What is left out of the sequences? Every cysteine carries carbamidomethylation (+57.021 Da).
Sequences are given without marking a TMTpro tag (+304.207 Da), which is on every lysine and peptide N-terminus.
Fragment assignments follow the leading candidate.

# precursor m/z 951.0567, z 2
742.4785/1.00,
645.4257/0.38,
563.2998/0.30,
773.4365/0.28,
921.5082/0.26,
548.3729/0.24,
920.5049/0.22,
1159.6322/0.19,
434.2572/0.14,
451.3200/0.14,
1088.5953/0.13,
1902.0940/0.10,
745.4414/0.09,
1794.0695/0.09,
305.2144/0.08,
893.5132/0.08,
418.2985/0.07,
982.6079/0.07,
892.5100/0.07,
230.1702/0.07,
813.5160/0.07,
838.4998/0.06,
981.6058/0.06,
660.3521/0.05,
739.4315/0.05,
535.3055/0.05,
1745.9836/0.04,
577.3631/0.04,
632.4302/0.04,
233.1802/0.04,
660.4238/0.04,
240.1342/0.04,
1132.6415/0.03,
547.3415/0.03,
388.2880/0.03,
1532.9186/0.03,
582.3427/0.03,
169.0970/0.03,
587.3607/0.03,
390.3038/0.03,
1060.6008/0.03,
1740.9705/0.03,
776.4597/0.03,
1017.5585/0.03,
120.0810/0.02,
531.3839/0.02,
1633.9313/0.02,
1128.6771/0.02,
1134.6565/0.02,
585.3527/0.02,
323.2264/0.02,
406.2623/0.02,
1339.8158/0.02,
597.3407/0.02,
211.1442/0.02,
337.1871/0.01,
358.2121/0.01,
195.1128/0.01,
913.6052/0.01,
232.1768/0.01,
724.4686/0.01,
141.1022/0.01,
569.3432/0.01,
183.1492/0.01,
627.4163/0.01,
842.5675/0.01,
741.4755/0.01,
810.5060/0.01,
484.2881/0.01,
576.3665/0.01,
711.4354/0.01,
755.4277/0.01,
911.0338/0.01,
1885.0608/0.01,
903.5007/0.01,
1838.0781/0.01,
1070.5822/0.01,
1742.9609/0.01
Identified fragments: 451.3200 = y1, 548.3729 = y2, 645.4257 = y3, 742.4785 = y4, 813.5160 = y5, 981.6058 = y7, 1128.6771 = y8, 434.2572 = b1, 563.2998 = b2, 660.3521 = b3, 773.4365 = b4, 920.5049 = b5, 1017.5585 = b6, 1088.5953 = b7, 1159.6322 = b8, 627.4163 = y3-18, 724.4686 = y4-18, 755.4277 = b4-18, 1070.5822 = b7-18, 406.2623 = a1, 535.3055 = a2, 745.4414 = a4, 892.5100 = a5, 1060.6008 = a7, 141.1022 = PA-28 internal, 169.0970 = PA internal, 183.1492 = PL-28 internal, 195.1128 = PP internal, 211.1442 = PL internal, 240.1342 = PAA internal, 337.1871 = PAAP internal, 358.2121 = PLF internal, 597.3407 = PLFPAA internal, 120.0810 = immonium F, 305.2144 = tag ion
Proposed peptides:
1) EEPLFPAAPPPK: 0.99
Calculated mass: 1900.0955 Da; Precursor error: +1.7 ppm; Intensity explained: 70%; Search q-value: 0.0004; Source protein: Drebrin (DBN1, A0A9F2NGA0); Protein positions: 424-435; Taxon: Python bivittatus; Precursor neutral mass: 1900.099 Da

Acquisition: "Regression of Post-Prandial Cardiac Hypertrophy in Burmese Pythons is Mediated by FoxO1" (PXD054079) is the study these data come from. Species of origin: Python bivittatus. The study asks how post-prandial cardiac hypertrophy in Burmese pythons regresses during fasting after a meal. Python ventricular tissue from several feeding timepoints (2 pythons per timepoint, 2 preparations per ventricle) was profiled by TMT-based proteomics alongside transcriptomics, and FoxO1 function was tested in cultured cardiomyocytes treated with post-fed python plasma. Conditions of this sample: material: heart ventricle tissue; mixed: pooled feeding timepoints (TMT multiplex). Proteins were digested with trypsin. Instrument of acquisition: Q Exactive HF-X. Fragment m/z values are singly charged equivalents where a charge could be assigned, and as recorded otherwise.